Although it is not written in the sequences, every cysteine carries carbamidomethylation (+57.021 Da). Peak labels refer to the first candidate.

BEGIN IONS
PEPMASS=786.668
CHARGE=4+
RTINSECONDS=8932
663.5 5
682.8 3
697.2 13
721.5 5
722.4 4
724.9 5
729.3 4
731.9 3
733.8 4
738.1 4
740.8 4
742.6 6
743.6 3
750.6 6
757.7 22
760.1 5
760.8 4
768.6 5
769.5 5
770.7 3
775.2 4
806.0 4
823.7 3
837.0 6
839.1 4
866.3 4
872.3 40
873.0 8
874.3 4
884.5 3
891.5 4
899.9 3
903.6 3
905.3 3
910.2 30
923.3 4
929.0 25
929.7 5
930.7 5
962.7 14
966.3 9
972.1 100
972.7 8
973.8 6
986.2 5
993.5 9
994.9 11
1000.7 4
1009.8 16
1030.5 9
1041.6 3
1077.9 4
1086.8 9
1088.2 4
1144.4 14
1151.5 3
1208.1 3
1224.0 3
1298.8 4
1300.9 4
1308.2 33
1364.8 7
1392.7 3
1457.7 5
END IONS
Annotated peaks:
891.5 y16++
994.9 b17++
1030.5 b18++
1086.8 b19++
1144.4 b20++
1308.2 b23++
872.3 b23+++
910.2 b24+++
1392.7 b25++
929.0 b25+++
972.1 b26+++
1009.8 b27+++
Suggested sequence: LSLGVENYEDIERDIIQALDKAQIGEIV
Match confidence: 99%
Modified residues: none; Share of listed intensity explained: 52%; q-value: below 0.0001; Protein: homocysteine desulfhydrase (NWMN_0351, A0A0H3KEB2); Residues: 340-367; Residues the ladder does not order: L1-E12, R13-Q17, K21-Q23

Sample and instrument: The sample was sourced from Staphylococcus aureus subsp. aureus str. Newman. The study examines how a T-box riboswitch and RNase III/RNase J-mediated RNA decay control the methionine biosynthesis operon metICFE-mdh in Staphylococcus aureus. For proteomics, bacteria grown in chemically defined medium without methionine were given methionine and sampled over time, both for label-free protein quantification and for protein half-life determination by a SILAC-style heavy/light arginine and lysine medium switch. Peptides were produced with trypsin as the protease. The fragments were produced by CID. Fragment masses are of low resolution, good to about 0.5 m/z.